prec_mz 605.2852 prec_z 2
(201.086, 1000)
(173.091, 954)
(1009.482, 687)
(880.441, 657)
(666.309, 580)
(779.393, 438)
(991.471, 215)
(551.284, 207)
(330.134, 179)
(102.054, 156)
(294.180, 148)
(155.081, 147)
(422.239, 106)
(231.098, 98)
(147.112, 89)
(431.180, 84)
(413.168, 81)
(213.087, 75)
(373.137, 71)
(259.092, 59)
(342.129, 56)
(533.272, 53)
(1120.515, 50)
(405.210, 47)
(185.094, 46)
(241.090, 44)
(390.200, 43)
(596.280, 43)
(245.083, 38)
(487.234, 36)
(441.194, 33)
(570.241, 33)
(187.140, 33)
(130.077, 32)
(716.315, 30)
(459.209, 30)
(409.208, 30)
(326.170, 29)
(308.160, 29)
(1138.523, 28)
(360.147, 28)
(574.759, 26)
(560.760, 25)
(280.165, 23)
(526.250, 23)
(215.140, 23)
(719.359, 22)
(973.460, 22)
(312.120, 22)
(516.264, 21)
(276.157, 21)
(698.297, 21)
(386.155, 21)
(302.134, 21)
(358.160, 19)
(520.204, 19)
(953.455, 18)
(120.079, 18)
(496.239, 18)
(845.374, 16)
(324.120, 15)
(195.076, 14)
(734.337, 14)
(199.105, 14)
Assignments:
y1	147.112
y2	294.180
y3	422.239
y4	551.284
y5	666.309
y6	779.393
y6^2	390.200
y7	880.441
y8	1009.482
y9	1138.523
b2	201.086
b3	330.134
b4	431.180
y3-17	405.210
y4-18	533.272
y8-18	991.471
y8-18^2	496.239
y9-18	1120.515
y9-18^2	560.760
b3-18	312.120
b4-18	413.168
b5-18	526.250
a2	173.091
a3	302.134
precursor-18^2	596.280
int(ET-18)	213.087
int(TL)	215.140
int(ET)	231.098
int(EE)	259.092
int(LDE)	358.160
int(DEQ)	373.137
int(ETLD)	459.209
int(DEQF)	520.204
immonium E	102.054
immonium F	120.079
Best match: AEETLDEQFK
Posterior probability: 0.99
Not ruled out: none
Mass error: -0.2 ppm; Bond coverage: 9 of 9; Neutral mass: 1208.556 Da; Specificity: one end was not made by the enzyme

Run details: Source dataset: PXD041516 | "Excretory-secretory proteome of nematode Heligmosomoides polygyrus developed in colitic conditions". Taxon: Heligmosomoides polygyrus bakeri. Recorded for this sample: material: excretory-secretory products; time: L4 stage (6 days post infection). Proteolysis: trypsin. Instrument: LTQ Orbitrap Elite.